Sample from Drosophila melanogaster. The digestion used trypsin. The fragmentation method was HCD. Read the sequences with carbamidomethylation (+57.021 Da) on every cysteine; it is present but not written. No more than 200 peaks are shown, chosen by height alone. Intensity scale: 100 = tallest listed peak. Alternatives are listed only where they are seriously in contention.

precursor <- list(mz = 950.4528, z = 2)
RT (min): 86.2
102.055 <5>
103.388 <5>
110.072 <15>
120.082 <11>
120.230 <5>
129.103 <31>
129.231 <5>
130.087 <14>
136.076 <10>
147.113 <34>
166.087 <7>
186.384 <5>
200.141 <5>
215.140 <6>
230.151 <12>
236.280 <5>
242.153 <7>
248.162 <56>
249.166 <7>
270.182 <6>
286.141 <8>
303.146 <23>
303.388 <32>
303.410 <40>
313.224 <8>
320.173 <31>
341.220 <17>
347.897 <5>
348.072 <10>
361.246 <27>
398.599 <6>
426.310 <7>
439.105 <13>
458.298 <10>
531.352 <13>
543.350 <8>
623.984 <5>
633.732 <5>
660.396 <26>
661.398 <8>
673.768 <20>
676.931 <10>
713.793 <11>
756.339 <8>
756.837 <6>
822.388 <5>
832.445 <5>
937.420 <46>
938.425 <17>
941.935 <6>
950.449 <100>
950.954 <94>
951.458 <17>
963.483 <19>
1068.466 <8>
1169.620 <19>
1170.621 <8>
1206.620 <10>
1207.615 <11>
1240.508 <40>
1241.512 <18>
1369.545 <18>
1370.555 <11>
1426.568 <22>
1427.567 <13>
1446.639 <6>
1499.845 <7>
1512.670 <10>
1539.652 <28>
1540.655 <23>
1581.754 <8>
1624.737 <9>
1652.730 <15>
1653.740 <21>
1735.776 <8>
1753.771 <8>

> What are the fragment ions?
950.45 is parent^2, 950.95 is parent^2 isotope, 248.16 is y2, 937.42 is b8, 1240.51 is b11, 147.11 is y1, 320.17 is b2, 129.10 is y1-18, 1539.65 is b14, 361.25 is y3, 660.40 is y6, 303.15 is b2-17, 1540.66 is b14 isotope, 1426.57 is b13, 1653.74 is b15 isotope, 963.48 is y9, 1241.51 is b11 isotope, 1369.55 is b12, 951.46 is parent^2 2nd isotope, 938.43 is b8 isotope, 1652.73 is b15, 130.09 is y1-17, 531.35 is y5, 1427.57 is b13 isotope, 230.15 is y2-18, 713.79 is b13^2, 1370.56 is b12 isotope, 136.08 is Y immonium, 1624.74 is a15, 1753.77 is b16, 1735.78 is b16-18, 661.40 is y6 isotope, 1068.47 is b9, 249.17 is y2 isotope, 215.14 is int LT, 941.94 is parent-17^2, 832.45 is y8, 102.06 is E immonium, 822.39 is b7

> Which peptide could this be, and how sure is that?
YRPGYNADMGDEGLLTK 99%

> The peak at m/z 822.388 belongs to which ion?
The peak at m/z 822.388 is assigned to b7, which represents the first 7 residues (YRPGYNA), charge 1+.

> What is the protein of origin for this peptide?
NADH dehydrogenase [ubiquinone] 1 alpha subcomplex subunit 10, mitochondrial (ND-42, P91929), residues 382 to 398.

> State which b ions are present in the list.
b2, b7, b8, b9, b11, b12, b13, b14, b15 and b16.